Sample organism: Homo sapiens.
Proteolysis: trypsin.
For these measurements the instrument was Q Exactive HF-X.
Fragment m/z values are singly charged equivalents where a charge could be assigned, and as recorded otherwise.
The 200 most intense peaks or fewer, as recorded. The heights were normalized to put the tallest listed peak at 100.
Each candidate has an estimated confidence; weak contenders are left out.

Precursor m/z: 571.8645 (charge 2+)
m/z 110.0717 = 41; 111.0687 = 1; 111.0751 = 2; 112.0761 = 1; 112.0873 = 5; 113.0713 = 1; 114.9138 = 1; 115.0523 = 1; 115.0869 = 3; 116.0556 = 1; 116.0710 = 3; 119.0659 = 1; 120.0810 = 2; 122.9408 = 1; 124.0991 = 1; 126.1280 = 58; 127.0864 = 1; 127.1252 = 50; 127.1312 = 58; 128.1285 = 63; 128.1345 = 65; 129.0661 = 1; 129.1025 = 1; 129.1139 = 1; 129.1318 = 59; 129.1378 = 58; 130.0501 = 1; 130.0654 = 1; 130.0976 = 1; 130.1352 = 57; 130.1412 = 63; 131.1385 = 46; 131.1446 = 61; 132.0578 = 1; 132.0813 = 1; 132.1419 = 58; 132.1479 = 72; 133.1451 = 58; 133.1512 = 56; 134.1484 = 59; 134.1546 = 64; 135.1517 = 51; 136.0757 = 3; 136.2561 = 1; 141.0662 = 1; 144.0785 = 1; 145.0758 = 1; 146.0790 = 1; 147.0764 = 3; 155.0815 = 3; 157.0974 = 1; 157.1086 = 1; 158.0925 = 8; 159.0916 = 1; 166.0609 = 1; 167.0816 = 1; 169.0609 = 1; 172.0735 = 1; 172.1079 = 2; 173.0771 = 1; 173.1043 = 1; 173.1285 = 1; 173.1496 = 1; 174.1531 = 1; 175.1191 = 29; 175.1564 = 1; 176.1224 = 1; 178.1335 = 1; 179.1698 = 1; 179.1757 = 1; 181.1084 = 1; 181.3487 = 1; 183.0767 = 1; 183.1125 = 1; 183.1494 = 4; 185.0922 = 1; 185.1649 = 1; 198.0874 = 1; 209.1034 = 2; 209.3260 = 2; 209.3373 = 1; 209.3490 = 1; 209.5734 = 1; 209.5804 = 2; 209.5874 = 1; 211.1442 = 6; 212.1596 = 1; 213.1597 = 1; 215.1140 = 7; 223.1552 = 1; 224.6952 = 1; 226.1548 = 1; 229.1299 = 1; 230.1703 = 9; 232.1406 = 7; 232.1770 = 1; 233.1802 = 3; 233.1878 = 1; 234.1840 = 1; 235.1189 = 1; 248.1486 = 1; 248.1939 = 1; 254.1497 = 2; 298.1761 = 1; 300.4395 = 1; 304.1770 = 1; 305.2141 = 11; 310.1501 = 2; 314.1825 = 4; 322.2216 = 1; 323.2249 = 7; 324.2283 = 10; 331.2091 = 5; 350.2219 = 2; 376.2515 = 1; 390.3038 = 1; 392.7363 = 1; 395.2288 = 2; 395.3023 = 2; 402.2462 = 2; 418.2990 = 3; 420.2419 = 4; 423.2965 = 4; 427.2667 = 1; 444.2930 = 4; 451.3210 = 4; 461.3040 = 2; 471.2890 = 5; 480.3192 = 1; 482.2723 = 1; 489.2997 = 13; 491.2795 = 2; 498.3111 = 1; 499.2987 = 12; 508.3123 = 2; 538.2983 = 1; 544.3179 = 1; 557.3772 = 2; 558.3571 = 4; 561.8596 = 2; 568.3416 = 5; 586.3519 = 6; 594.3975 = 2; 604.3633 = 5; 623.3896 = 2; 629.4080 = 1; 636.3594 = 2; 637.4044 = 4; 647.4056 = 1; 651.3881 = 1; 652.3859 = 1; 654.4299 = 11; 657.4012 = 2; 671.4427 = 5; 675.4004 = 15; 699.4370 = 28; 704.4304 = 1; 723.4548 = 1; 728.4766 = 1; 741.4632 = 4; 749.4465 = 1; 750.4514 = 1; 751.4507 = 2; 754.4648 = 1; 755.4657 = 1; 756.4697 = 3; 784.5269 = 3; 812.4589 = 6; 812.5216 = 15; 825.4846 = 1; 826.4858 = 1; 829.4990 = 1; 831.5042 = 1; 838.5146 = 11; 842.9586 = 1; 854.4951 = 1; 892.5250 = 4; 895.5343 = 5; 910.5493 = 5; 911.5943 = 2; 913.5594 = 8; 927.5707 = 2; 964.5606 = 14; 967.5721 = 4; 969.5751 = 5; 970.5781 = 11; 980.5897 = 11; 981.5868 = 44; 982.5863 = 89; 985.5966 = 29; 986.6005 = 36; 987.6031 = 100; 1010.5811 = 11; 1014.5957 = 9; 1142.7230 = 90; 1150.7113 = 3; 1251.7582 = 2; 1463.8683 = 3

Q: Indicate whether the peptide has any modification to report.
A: Yes, report a TMTpro tag on the N-terminus.

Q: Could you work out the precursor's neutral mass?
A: By the relation M = (m/z − 1.00728) × 2, M is 1141.714 Da.

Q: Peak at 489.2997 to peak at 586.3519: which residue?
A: A residue mass of 97.0528, that of proline (P), matches the observed gap of 97.0522.

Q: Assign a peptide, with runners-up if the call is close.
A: {"[TMTpro]-PSPLLVGR": "99%"}

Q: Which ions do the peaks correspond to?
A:
175.1191 y1
232.1406 y2
331.2091 y3
444.2930 y4
557.3772 y5
654.4299 y6
741.4632 y7
489.2997 b2
586.3519 b3
699.4370 b4
812.5216 b5
911.5943 b6
157.1086 y1-H2O
158.0925 y1-NH3
215.1140 y2-NH3
314.1825 y3-NH3
427.2667 y4-NH3
637.4044 y6-NH3
723.4548 y7-H2O
471.2890 b2-H2O
568.3416 b3-H2O
461.3040 a2
558.3571 a3
671.4427 a4
784.5269 a5
1142.7230 precursor
112.0873 Imm-R-NH3
129.1139 Imm-R
305.2141 tag ion
126.1280 reporter ion
127.1252 reporter ion
127.1312 reporter ion
128.1285 reporter ion
128.1345 reporter ion
129.1318 reporter ion
129.1378 reporter ion
130.1352 reporter ion
130.1412 reporter ion
131.1385 reporter ion
131.1446 reporter ion
132.1419 reporter ion
132.1479 reporter ion
133.1451 reporter ion
133.1512 reporter ion
134.1484 reporter ion
134.1546 reporter ion
135.1517 reporter ion
176.1224 y1 isotope

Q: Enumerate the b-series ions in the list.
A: b2, b3, b4, b5 and b6.